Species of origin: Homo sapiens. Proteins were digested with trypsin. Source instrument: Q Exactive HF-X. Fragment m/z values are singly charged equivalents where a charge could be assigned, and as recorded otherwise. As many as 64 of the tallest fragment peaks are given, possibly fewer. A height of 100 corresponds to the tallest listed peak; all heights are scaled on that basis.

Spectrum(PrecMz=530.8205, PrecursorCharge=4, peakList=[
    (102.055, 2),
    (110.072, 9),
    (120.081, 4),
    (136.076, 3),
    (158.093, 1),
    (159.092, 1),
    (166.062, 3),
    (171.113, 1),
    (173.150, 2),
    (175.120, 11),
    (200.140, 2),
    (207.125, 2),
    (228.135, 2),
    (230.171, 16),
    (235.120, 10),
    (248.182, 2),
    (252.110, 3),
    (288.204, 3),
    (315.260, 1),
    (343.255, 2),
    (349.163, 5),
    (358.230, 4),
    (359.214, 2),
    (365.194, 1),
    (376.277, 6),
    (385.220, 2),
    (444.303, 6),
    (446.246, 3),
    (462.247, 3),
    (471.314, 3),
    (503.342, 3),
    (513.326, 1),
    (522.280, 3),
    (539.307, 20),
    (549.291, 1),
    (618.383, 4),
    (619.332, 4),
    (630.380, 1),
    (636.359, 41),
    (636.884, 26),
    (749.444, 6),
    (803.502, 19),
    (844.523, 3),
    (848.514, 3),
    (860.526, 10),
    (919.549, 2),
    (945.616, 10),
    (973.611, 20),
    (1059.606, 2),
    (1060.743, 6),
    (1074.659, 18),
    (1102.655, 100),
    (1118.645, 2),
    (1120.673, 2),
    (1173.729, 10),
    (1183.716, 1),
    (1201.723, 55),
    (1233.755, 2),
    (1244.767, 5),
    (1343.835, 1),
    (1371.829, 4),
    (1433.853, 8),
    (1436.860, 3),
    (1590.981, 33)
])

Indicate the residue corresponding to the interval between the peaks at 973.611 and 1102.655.
The residue mass of glutamate (E) is 129.043, which matches the gap of 129.044.

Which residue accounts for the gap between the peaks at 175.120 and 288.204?
They sit 113.084 apart, and that matches leucine or isoleucine (L/I) (residue mass 113.084).

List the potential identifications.
[TMT6plex]-TK[TMT6plex]DGLEVAVLPHNIR [almost certain]

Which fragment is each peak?
- 175.120: y1
- 288.204: y2
- 539.307: y4
- 636.359: y5
- 749.444: y6
- 848.514: y7
- 919.549: y8
- 803.502: b3
- 860.526: b4
- 973.611: b5
- 1102.655: b6
- 1201.723: b7
- 636.884: b8^2
- 1371.829: b9
- 158.093: y1-NH3
- 385.220: y3-NH3
- 522.280: y4-NH3
- 619.332: y5-NH3
- 1183.716: b7-H2O
- 945.616: a5
- 1074.659: a6
- 1173.729: a7
- 1343.835: a9
- 171.113: internal-GL
- 200.140: internal-NI-CO
- 207.125: internal-PH-CO
- 228.135: internal-NI
- 235.120: internal-PH
- 252.110: internal-HN
- 349.163: internal-PHN
- 365.194: internal-HNI
- 462.247: internal-LPHN
- 102.055: imm. E
- 110.072: imm. H
- 230.171: intact tag

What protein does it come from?
Protein RRP5 homolog (PDCD11, Q14690), residues 647 to 661.

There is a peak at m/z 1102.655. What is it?
Peak at m/z 1102.655, assigned b6: the first 6 residues (TKDGLE), charge 1+.

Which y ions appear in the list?
y1, y2, y4, y5, y6, y7 and y8.